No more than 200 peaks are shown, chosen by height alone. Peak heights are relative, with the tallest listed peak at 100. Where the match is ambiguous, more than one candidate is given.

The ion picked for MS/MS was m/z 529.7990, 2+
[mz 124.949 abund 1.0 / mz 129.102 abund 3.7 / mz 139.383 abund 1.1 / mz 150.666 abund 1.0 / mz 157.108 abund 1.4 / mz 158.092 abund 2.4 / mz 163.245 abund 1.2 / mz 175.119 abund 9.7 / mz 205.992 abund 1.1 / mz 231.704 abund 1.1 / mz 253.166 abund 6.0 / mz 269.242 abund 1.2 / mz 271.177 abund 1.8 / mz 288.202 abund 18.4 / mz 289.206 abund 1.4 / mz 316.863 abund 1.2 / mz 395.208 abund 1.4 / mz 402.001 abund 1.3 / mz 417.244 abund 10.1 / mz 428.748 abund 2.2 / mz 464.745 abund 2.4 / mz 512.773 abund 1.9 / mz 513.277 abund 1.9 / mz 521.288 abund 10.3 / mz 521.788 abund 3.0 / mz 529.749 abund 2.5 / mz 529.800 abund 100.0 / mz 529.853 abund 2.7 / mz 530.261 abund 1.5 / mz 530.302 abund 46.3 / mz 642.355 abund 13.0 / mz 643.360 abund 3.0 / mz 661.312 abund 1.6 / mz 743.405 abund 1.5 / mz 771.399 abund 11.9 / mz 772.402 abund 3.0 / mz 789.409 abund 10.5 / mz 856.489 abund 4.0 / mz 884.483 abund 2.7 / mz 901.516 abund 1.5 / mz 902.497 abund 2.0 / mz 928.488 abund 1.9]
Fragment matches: 175.12 [y1]; 288.20 [y2]; 417.24 [y3]; 661.31 [y5]; 789.41 [y6]; 395.21 [y6++]; 642.36 [b5]; 771.40 [b6]; 884.48 [b7]; 157.11 [y1-H2O]; 158.09 [y1-NH3]; 271.18 [y2-NH3]; 928.49 [y7-NH3]; 464.75 [y7-NH3++]; 253.17 [b2-NH3]; 743.41 [a6]; 856.49 [a7]; 521.29 [precursor-NH3++]; 529.80 [precursor++]; 289.21 [y2 M+1]; 521.79 [precursor-NH3++ M+1]; 530.30 [precursor++ M+1]; 643.36 [b5 M+1]; 772.40 [b6 M+1]
Proposed peptide: LRKEDELR
Match probability: 98%
Molecular formula: C44H79N15O15 | Calculated mass: 1057.5880 Da | Mass error: -4.3 ppm | Explained intensity: 90% | Cleavages seen: 5 of 7 | Source protein: dynamin GTPase (AXG93_1838s1110, A0A176WGT2) | Neutral mass: 1057.583 Da | Order not fixed by the main ion series: L1-R2, E4-D5

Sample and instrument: Source species: Marchantia polymorpha. Digested with trypsin. Spectra from Orbitrap Exploris 480, fragmentation method HCD.